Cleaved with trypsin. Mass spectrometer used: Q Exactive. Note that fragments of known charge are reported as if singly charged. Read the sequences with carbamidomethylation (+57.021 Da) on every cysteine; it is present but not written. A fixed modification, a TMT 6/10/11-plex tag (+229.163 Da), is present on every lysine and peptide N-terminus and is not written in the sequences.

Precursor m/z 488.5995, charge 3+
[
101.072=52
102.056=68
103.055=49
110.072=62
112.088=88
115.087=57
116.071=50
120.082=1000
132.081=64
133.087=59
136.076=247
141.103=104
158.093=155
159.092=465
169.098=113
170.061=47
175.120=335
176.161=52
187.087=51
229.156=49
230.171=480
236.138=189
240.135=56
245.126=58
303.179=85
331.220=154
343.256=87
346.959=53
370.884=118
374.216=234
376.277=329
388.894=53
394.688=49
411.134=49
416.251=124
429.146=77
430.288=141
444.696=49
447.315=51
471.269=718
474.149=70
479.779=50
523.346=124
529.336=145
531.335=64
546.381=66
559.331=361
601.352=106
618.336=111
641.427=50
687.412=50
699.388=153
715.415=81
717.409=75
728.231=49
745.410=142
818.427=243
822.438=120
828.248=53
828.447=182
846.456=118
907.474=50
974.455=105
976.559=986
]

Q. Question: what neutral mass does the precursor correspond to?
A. Neutral mass: 1462.777 Da; formula: (m/z − 1.00728) × 3.

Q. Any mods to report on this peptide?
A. No modification to report.

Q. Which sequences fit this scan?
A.
#1 TVEWTFPAAGR, probability 99%

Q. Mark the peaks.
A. 102.06 (imm. E) | 112.09 (imm. R-NH3) | 120.08 (imm. F) | 141.10 (internal-PA-CO) | 158.09 (y1-NH3) | 159.09 (imm. W) | 169.10 (internal-PA) | 175.12 (y1) | 230.17 (intact tag) | 236.14 (y5++) | 240.14 (internal-PAA) | 303.18 (y3) | 331.22 (b1) | 374.22 (y4) | 430.29 (b2) | 471.27 (y5) | 531.34 (a3) | 559.33 (b3) | 618.34 (y6) | 745.41 (b4) | 828.45 (b5-H2O) | 846.46 (b5)

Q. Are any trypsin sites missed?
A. The peptide contains none.

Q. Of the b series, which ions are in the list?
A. b1, b2, b3, b4 and b5.

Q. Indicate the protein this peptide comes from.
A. Surface antigen domain-containing protein (H16_B1227, Q0K1V7), residues 77 to 87.

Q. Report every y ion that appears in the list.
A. y1, y3, y4, y5 and y6.